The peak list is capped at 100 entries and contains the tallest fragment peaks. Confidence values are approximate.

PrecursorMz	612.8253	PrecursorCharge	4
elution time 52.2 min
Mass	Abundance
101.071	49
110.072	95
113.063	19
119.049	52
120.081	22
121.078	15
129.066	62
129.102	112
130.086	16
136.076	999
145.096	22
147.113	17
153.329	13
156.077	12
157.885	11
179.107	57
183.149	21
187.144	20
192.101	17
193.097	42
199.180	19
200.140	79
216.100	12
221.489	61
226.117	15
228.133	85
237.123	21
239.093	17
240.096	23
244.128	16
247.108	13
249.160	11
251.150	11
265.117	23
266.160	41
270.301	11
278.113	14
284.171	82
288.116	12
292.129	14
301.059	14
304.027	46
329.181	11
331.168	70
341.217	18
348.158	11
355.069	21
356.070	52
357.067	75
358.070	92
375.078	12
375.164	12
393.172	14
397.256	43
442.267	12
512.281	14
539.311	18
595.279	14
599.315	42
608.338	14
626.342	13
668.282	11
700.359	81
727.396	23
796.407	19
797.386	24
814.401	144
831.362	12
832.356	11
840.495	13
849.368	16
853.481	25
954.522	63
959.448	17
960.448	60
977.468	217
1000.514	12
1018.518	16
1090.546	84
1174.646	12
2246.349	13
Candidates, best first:
* AGYTADKPLTINLLYNTSDLHK, probability 99%
PTMs: none; Intensity explained: 69%; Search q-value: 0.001; Species: Escherichia coli; Observed mass: 2447.272 Da; Order taken from the database: A1-G2, A5-T10, I11-L13
Explained peaks: 101.071 a2 | 110.072 immonium H | 129.066 b2 | 129.102 y1-H2O | 130.086 y1-NH3 | 136.076 immonium Y | 147.113 y1 | 200.140 internal IN-CO | 216.100 internal NT | 228.133 internal IN | 237.123 internal YT-CO | 244.128 internal DK | 247.108 internal YT-H2O | 251.150 internal LH | 265.117 internal YT | 266.160 y2-H2O | 278.113 internal YN | 284.171 y2 | 288.116 internal TAD | 292.129 b3 | 329.181 internal TIN | 341.217 internal INL | 375.164 b4-H2O | 393.172 b4 | 397.256 y3 | 442.267 internal LTIN | 512.281 y4 | 599.315 y5 | 700.359 y6 | 797.386 y7-NH3 | 814.401 y7 | 959.448 y8-H2O | 960.448 y8-NH3 | 977.468 y8 | 1000.514 b10-H2O | 1018.518 b10 | 1090.546 y9

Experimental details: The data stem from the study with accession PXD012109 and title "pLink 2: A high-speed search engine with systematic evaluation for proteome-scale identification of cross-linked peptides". Sample: Escherichia coli. Sample conditions: material: periplasmic proteins; medium: M9 medium; mixed: unlabeled and 15N-labeled cells; fraction: 7. Proteins were digested with trypsin. The instrument was Q Exactive, and the fragmentation method was HCD.